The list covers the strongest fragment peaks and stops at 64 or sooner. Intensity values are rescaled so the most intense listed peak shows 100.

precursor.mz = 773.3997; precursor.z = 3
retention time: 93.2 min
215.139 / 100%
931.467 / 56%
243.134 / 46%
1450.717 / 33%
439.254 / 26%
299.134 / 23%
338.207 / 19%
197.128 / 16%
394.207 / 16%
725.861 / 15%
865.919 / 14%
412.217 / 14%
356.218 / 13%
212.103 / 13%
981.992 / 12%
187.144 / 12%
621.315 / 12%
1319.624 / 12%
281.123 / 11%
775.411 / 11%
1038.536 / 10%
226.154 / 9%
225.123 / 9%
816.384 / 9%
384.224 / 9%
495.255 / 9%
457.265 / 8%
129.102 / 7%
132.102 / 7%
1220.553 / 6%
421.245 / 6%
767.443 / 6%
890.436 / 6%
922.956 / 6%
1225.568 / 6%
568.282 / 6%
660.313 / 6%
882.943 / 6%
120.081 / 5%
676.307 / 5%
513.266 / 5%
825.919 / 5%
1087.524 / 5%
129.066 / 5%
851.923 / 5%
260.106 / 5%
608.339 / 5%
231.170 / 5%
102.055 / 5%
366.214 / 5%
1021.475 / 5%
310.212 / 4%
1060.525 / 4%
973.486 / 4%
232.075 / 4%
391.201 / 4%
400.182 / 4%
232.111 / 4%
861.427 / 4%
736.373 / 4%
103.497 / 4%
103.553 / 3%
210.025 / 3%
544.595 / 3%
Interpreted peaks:
102.055 a1
120.081 Imm-F
132.102 y1
212.103 PN internal
215.139 a2
225.123 b2-H2O
226.154 PK internal
231.170 y2
232.075 AC(+57.02) internal
232.111 C(+57.02)V-CO internal
243.134 b2
260.106 C(+57.02)V internal
281.123 PNS-H2O internal
299.134 PNS internal
338.207 b3-H2O
356.218 b3
391.201 y3
400.182 TPNS internal
412.217 PNSI internal
439.254 b4-H2O
457.265 b4
676.307 PKGFMD internal
725.861 y13²⁺
775.411 y7
825.919 y15²⁺
882.943 y16²⁺
890.436 y8
922.956 y17-NH3²⁺
931.467 y17²⁺
973.486 y18-NH3²⁺
981.992 y18²⁺
1021.475 y9
1038.536 y19²⁺
1225.568 y11
1450.717 y13
Candidate: EILTPNSIPKGFMDGKQAC(+57.02)VL
How sure: 0.99
Formula: C102H168N26O31S2
Calculated mass: 2317.1810 Da
Mass error: -1.6 ppm
Explained intensity: 72%
Cleavages seen: 13 of 20
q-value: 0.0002
Source protein: Myosin-9 (MYH9, P35579)
Position in protein: 722-742
Taxon: Homo sapiens

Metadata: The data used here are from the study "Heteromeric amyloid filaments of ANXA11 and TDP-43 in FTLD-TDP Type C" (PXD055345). Biological source: Homo sapiens. Conditions of this sample: material: prefrontal cortex, sarkosyl-insoluble filament extract; clinical group: FTLD-TDP type C; extract: sarkosyl-insoluble, chymotrypsin digest; fraction: 2. The digest was prepared with chymotrypsin. Instrument = Q Exactive Plus; fragmentation = HCD.